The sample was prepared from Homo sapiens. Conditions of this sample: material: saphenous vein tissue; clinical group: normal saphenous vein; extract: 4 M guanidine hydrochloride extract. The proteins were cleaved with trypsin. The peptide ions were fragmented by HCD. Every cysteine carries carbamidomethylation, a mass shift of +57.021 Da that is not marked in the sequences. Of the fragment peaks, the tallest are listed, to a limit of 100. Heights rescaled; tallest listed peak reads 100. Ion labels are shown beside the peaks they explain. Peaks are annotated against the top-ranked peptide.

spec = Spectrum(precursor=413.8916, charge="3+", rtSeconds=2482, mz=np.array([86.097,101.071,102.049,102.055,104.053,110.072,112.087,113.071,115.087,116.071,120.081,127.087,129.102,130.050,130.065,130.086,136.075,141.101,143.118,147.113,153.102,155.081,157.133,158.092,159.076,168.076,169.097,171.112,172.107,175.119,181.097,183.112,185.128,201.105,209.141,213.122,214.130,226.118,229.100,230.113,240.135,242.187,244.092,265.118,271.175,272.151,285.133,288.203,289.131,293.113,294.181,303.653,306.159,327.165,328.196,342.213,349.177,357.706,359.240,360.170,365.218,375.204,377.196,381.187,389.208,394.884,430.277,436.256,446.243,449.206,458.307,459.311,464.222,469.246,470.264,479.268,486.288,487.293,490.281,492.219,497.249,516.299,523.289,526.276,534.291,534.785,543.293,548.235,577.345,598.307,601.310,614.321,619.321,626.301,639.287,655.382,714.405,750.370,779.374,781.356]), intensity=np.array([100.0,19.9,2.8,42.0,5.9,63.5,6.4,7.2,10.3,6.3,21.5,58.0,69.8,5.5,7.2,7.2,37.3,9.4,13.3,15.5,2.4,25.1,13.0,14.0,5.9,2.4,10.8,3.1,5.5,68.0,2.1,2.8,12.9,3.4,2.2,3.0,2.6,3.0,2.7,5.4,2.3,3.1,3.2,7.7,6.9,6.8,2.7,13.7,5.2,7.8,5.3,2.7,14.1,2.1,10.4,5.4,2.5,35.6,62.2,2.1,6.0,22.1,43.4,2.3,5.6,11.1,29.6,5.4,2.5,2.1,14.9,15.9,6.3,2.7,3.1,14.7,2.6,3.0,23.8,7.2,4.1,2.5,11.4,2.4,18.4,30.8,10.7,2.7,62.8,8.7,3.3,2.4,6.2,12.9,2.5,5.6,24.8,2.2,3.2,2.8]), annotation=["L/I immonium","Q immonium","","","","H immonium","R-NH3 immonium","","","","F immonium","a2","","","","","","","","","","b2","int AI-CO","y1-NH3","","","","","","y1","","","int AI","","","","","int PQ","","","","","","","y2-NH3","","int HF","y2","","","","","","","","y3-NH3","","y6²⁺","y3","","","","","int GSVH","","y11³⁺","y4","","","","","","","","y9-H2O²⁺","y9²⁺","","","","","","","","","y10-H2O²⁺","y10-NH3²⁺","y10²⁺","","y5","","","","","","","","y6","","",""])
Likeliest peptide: GPQGSVHFAAIR
How sure: very high
Other contenders: none in contention
Modifications: none; Molecular formula: C55H86N18O15; Monoisotopic mass: 1238.6520 Da; Explained intensity: 55%; Bonds covered: 9 of 11; Protein's organism: Homo sapiens; Observed mass: 1238.653 Da; Stretches of unproven order: G4-V6